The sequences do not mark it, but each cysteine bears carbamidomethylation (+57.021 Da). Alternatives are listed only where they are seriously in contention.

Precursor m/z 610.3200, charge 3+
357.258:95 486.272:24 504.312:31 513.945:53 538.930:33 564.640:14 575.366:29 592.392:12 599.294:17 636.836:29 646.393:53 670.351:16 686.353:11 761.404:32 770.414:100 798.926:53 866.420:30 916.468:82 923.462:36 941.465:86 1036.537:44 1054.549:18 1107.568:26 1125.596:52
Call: TSTPGIFAIGDVAAFPLK plus an aluminium ion in place of three protons (+23.958 Da), site not determined 40%
Precursor neutral mass: 1827.938 Da
What each peak is:
504.312,y4
575.366,y5
646.393,y6
941.465,y9
1054.549,y10
1125.596,y11
636.836,y12²⁺
770.414,y15²⁺
513.945,y15³⁺
866.420,y8-H2O
923.462,y9-H2O
1036.537,y10-H2O
1107.568,y11-H2O
761.404,y15-H2O²⁺
686.353,b7-H2O
486.272,int(PGIFA)

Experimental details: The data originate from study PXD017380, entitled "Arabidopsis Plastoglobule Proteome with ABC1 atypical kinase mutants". Species: Arabidopsis thaliana. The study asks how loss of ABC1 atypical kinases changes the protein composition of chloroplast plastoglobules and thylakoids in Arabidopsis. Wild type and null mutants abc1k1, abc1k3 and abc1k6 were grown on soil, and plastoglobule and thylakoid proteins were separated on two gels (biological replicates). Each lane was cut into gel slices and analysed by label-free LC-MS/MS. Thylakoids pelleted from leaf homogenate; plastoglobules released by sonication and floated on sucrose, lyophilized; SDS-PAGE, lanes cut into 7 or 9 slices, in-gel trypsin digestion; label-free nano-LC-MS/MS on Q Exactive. Recorded for this sample: strain: Col-0; time: 2.5 weeks growth; medium: soil, 16 hour photoperiod. Proteins were cut into peptides with trypsin. Acquisition was done on Q Exactive.